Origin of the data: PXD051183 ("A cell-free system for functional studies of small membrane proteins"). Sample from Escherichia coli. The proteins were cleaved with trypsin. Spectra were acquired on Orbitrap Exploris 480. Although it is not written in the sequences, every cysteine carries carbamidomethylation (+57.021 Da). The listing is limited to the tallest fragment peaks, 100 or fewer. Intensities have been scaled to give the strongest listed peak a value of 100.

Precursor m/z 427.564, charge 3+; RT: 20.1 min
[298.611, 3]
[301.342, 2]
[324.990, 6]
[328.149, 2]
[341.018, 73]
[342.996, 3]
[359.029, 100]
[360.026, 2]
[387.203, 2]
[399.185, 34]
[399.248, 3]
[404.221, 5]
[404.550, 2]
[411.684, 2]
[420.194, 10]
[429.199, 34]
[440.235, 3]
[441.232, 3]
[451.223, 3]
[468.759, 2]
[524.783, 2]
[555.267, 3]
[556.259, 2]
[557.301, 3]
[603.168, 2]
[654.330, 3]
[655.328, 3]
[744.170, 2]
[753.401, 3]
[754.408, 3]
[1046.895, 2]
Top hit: APLVM(+15.99)VVDHQR, probable, 90%
Chemical formula: C55H93N17O16S
Calculated monoisotopic mass: 1279.6707 Da
Backbone bonds with an ion: 4 of 10
Protein: NADH-quinone oxidoreductase subunit G (nuoG, Q8XCX2)
Organism: Escherichia coli
Order taken from the database: A1-M5, H9-R11
Assigned peaks:
555.267 → y(4)
654.330 → y(5)
440.235 → y(3)
753.401 → y(6)